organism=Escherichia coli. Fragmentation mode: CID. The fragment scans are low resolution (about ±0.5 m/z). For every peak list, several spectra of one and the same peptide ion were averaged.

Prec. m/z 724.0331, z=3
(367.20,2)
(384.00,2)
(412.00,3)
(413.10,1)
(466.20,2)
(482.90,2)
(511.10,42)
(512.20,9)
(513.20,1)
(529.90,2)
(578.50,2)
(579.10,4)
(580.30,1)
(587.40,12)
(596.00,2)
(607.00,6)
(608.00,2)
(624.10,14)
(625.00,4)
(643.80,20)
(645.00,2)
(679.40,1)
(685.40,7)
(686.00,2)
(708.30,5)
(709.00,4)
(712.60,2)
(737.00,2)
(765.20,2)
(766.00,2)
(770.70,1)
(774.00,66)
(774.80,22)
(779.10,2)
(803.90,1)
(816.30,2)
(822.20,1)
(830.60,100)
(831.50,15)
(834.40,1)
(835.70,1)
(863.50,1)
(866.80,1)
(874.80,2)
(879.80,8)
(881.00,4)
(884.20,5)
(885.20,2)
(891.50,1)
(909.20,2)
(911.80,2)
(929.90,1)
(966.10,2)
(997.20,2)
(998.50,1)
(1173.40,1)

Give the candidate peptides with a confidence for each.
  Q[-17.0265]EGNVILFIDELHTM[+15.9949]VGAGK: 0.99

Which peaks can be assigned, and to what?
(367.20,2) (unassigned)
(384.00,2) (unassigned)
(412.00,3) (b4)
(413.10,1) (unassigned)
(466.20,2) (unassigned)
(482.90,2) (unassigned)
(511.10,42) (b5)
(512.20,9) (b5 isotope)
(513.20,1) (unassigned)
(529.90,2) (unassigned)
(578.50,2) (unassigned)
(579.10,4) (unassigned)
(580.30,1) (unassigned)
(587.40,12) (y11²⁺)
(596.00,2) (unassigned)
(607.00,6) (b6-NH3)
(608.00,2) (b6-NH3 isotope)
(624.10,14) (b6)
(625.00,4) (b6 isotope)
(643.80,20) (y12²⁺)
(645.00,2) (unassigned)
(679.40,1) (unassigned)
(685.40,7) (unassigned)
(686.00,2) (unassigned)
(708.30,5) (y13-H2O²⁺)
(709.00,4) (unassigned)
(712.60,2) (unassigned)
(737.00,2) (unassigned)
(765.20,2) (unassigned)
(766.00,2) (unassigned)
(770.70,1) (unassigned)
(774.00,66) (y14²⁺)
(774.80,22) (unassigned)
(779.10,2) (unassigned)
(803.90,1) (unassigned)
(816.30,2) (unassigned)
(822.20,1) (unassigned)
(830.60,100) (y15²⁺)
(831.50,15) (unassigned)
(834.40,1) (unassigned)
(835.70,1) (unassigned)
(863.50,1) (unassigned)
(866.80,1) (unassigned)
(874.80,2) (unassigned)
(879.80,8) (y16²⁺)
(881.00,4) (unassigned)
(884.20,5) (b8)
(885.20,2) (b8 isotope)
(891.50,1) (unassigned)
(909.20,2) (unassigned)
(911.80,2) (unassigned)
(929.90,1) (unassigned)
(966.10,2) (unassigned)
(997.20,2) (b9)
(998.50,1) (unassigned)
(1173.40,1) (unassigned)

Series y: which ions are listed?
y11, y12, y14, y15 and y16.

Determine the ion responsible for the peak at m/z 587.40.
m/z 587.40 is identified as y11²⁺, representing the last 11 residues (DELHTMVGAGK), charge 2+.